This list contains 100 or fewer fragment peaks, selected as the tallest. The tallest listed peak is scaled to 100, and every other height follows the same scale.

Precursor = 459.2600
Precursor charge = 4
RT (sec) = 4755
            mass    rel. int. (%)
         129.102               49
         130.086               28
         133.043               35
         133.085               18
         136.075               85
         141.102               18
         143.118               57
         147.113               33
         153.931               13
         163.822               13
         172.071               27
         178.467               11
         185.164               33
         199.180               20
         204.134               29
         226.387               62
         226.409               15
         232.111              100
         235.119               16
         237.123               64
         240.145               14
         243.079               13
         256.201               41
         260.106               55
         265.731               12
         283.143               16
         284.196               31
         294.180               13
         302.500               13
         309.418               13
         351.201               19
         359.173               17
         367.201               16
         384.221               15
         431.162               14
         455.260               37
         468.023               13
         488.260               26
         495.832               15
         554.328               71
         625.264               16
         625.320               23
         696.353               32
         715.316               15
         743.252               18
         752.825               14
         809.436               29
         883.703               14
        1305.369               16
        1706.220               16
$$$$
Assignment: (+57.02)-LLGNVLVC(+57.02)VLAHHFGK
Confidence in the match: favoured
Alternatives: nothing close
Labelled peaks:
129.102: y1-H2O
130.086: y1-NH3
133.043: Imm-C(cam)
143.118: a1
147.113: y1
204.134: y2
256.201: a2
284.196: b2
351.201: y3
359.173: int(VC(+57.02)V)
384.221: int(LGNV)
455.260: b4
488.260: y4
554.328: b5
625.320: y5
696.353: y6
809.436: y7

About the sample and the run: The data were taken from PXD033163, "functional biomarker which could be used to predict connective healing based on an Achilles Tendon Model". The sample was obtained from Homo sapiens. The sample: material: Achilles tendon biopsy; clinical group: acute Achilles tendon rupture; method: C18 nanoLC, Q Exactive HF, data-dependent HCD. Proteins were proteolysed with trypsin. Fragmentation used: HCD.